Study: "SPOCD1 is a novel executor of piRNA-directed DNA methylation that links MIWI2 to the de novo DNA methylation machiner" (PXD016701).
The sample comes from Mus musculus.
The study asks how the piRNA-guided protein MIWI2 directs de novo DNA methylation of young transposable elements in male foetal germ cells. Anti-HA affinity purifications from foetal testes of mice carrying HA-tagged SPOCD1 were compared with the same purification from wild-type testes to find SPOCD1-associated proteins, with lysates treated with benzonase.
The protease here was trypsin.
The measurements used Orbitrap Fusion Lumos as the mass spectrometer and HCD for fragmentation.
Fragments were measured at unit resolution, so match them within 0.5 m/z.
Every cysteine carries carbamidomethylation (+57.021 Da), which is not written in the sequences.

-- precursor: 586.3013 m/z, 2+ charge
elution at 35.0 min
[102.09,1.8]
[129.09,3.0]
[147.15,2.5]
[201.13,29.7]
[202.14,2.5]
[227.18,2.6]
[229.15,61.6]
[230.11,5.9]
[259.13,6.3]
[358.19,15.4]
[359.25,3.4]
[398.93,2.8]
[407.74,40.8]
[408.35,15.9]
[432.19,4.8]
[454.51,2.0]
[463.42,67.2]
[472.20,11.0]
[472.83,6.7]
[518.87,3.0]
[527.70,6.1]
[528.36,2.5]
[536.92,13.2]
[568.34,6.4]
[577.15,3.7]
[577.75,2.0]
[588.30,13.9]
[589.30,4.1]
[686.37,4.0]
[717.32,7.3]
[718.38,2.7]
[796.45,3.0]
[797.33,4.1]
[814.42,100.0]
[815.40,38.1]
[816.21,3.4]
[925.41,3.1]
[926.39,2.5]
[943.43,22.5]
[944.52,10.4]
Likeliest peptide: VEEPEGVREK
Confidence: firm
Modified residues: none
Chemical formula: C49H82N14O19
Calculated monoisotopic mass: 1170.5881 Da
Error: -0.0 ppm
Explained intensity: 87%
Backbone bonds with an ion: 7 of 9
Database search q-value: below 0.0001
From protein: Zinc finger CCHC domain-containing protein 3 (Zcchc3, Q8BPK2)
Position in protein: 28-37
Order not shown by the fragments: G6-V7, R8-E9
Interpreted peaks:
[102.09,1.8] [unknown]
[129.09,3.0] [y_1-H2O+]
[147.15,2.5] [y_1+]
[201.13,29.7] [a_2+]
[202.14,2.5] [unknown]
[227.18,2.6] [unknown]
[229.15,61.6] [b_2+]
[230.11,5.9] [unknown]
[259.13,6.3] [y_2-NH3+]
[358.19,15.4] [b_3+]
[359.25,3.4] [unknown]
[398.93,2.8] [unknown]
[407.74,40.8] [y_7++]
[408.35,15.9] [unknown]
[432.19,4.8] [y_3+]
[454.51,2.0] [unknown]
[463.42,67.2] [y_8-H2O++]
[472.20,11.0] [y_8++]
[472.83,6.7] [unknown]
[518.87,3.0] [unknown]
[527.70,6.1] [y_9-H2O++]
[528.36,2.5] [unknown]
[536.92,13.2] [y_9++]
[568.34,6.4] [unknown]
[577.15,3.7] [unknown]
[577.75,2.0] [unknown]
[588.30,13.9] [y_5+]
[589.30,4.1] [y_5+ M+1]
[686.37,4.0] [unknown]
[717.32,7.3] [y_6+]
[718.38,2.7] [y_6+ M+1]
[796.45,3.0] [y_7-H2O+]
[797.33,4.1] [y_7-NH3+]
[814.42,100.0] [y_7+]
[815.40,38.1] [y_7+ M+1]
[816.21,3.4] [unknown]
[925.41,3.1] [y_8-H2O+]
[926.39,2.5] [unknown]
[943.43,22.5] [y_8+]
[944.52,10.4] [y_8+ M+1]